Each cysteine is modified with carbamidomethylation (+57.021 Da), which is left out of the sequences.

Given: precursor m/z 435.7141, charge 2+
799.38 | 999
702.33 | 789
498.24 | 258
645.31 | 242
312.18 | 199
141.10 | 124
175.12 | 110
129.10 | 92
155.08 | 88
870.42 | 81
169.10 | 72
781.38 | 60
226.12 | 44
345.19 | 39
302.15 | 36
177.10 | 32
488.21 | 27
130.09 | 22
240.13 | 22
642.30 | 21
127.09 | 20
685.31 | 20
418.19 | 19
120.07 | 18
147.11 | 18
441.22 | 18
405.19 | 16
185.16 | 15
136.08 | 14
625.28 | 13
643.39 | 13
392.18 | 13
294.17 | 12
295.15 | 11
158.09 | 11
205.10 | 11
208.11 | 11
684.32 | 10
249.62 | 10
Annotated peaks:
127.09: PG-CO internal
141.10: a2
155.08: PG internal
158.09: y1-NH3
169.10: b2
175.12: y1
177.10: GF-CO internal
205.10: GF internal
208.11: b3-H2O
226.12: b3
249.62: y4(2+)
294.17: y2-H2O
295.15: y2-NH3
302.15: PGF internal
312.18: y2
441.22: y3
488.21: PGFGE internal
498.24: y4
645.31: y5
684.32: y6-H2O
685.31: y6-NH3
702.33: y6
781.38: y7-H2O
799.38: y7
870.42: prec
ID: APGFGEHR (99%)
Chemical formula: C38H55N13O11
Theoretical neutral mass: 869.4144 Da
Cleavages seen: 7 of 7
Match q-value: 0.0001
Source protein: Heat shock protein 60 (PF3D7_1015600, Q8IJN9)
Residues: 307-314
Taxon: Plasmodium falciparum
Precursor neutral mass: 869.414 Da
Order not shown by the fragments: none

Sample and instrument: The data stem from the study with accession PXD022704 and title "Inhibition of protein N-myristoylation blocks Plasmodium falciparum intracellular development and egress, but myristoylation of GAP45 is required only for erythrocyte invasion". Origin (species): Plasmodium falciparum 3D7. Conditions of this sample: strain: 3D7; material: schizont-stage parasites (saponin-lysed infected erythrocytes); treatment: vehicle (DMSO); time: 11 hours labelling, 34 to 45 hours post-invasion; medium: RPMI 1640 with Albumax II; extract: YnMyr-labelled proteins, neutravidin enriched. The enzyme used for digestion was trypsin. Instrument used: Q Exactive.